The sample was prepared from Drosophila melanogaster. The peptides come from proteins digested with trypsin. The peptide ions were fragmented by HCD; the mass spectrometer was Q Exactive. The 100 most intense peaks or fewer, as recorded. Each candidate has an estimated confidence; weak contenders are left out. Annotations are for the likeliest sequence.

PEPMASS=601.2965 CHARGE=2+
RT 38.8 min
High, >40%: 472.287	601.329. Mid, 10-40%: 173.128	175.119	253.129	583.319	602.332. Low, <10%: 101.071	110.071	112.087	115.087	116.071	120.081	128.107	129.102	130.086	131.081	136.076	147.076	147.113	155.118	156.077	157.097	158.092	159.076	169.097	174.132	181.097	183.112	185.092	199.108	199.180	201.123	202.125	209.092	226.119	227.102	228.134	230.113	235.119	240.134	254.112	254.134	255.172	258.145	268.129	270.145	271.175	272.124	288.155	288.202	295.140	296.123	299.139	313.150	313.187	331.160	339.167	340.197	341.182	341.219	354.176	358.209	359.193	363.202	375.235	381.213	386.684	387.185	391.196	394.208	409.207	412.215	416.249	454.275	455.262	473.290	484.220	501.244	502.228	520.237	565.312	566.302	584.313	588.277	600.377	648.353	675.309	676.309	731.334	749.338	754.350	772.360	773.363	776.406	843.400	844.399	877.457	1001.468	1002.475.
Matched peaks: 156.077 is y1 +H; 253.129 is y2 +P; 354.176 is y3 +T; 501.244 is y4 +F; 588.277 is y5 +S; 675.309 is y6 +S; 772.360 is y7 +P; 386.684 is y7++; 843.400 is y8 +A; 1001.468 is y10 +SA; 201.123 is b2 +TV; 288.155 is b3 +S; 359.193 is b4 +A; 235.119 is y2-H2O; 754.350 is y7-H2O; 183.112 is b2-H2O; 270.145 is b3-H2O; 341.182 is b4-H2O; 412.215 is b5-H2O; 173.128 is a2; 230.113 is internal-SAA; 240.134 is internal-AAP; 254.112 is internal-PSS-H2O; 258.145 is internal-VSA; 272.124 is internal-PSS; 520.237 is internal-PSSFT; 110.071 is immonium H; 120.081 is immonium F; 174.132 is a2 iso1; 202.125 is b2 iso1; 254.134 is y2 iso1; 387.185 is y7++ iso1; 676.309 is y6 iso1; 773.363 is y7 iso1; 844.399 is y8 iso1; 1002.475 is y10 iso1
Likeliest peptide: TVSAAPSSFTPH
P(correct): 99%
Next best: none in contention
Mods: none; Molecular formula: C53H80N14O18; Cleavages seen: 10 of 11; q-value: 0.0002; Source protein: Cyclin-dependent kinase 12 (Cdk12, Q9VP22); Protein's organism: Drosophila melanogaster; Peptide ends: one end was not made by the enzyme; Residues whose order the peaks leave open: T1-V2